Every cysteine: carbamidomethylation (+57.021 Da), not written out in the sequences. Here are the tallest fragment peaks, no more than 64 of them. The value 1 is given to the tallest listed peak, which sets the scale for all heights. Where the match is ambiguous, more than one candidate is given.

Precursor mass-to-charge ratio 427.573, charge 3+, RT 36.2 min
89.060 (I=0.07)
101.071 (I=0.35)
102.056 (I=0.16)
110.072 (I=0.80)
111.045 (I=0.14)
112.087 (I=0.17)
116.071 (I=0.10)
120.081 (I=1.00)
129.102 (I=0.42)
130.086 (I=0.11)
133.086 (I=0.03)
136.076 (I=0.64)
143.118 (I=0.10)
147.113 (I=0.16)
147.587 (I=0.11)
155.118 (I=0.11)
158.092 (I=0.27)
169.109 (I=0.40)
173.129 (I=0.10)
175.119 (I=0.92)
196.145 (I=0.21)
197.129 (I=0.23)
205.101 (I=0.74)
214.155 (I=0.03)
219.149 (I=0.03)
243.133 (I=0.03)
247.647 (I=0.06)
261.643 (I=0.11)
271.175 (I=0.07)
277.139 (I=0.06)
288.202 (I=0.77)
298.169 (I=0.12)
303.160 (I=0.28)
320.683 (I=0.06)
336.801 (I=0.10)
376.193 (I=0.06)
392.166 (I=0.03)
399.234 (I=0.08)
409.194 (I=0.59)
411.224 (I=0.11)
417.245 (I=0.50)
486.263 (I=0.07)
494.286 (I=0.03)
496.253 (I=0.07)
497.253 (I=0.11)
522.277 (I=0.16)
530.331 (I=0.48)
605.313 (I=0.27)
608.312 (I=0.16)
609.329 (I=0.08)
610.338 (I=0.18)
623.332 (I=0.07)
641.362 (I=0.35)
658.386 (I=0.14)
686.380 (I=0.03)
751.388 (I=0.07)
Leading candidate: HRDLTQLELR
Confidence: secure
PTMs: none
Molecular formula: C54H93N19O17
Neutral mass: 1279.697 Da
Stretches of unproven order: H1-R2
Fragment ions:
175.119	y1
288.202	y2
417.245	y3
530.331	y4
658.386	y5
147.587	b2++
409.194	b3
205.101	b3++
522.277	b4
261.643	b4++
623.332	b5
751.388	b6
376.193	b6++
497.253	b8++
158.092	y1-NH3
271.175	y2-NH3
399.234	y3-H2O
641.362	y5-NH3
277.139	b2-NH3
392.166	b3-NH3
605.313	b5-H2O
303.160	b5-H2O++
494.286	a4
243.133	internal-LE
486.263	internal-RDLT
101.071	Q immonium
102.056	E immonium
110.072	H immonium
112.087	R-NH3 immonium

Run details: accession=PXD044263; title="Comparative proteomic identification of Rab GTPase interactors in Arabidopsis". In terms of species, the sample is from Arabidopsis thaliana. Liquid-grown seedling roots treated with NAA; DTSSP crosslinking, microsome solubilisation in CHAPS, anti-GFP magnetic bead co-IP; short SDS-PAGE, in-gel trypsin digestion; C18 nanoLC 60 min gradient, Q Exactive HF, top-12 HCD. Conditions of this sample: strain: Col-0; material: roots; treatment: naphthyl acetic acid; dose: 5 µM; time: 3 days after treatment (17 days growth); medium: 0.3x Murashige and Skoog, 1% sucrose, liquid; extract: anti-GFP co-immunoprecipitation of crosslinked microsomes. Protein digestion was performed with trypsin.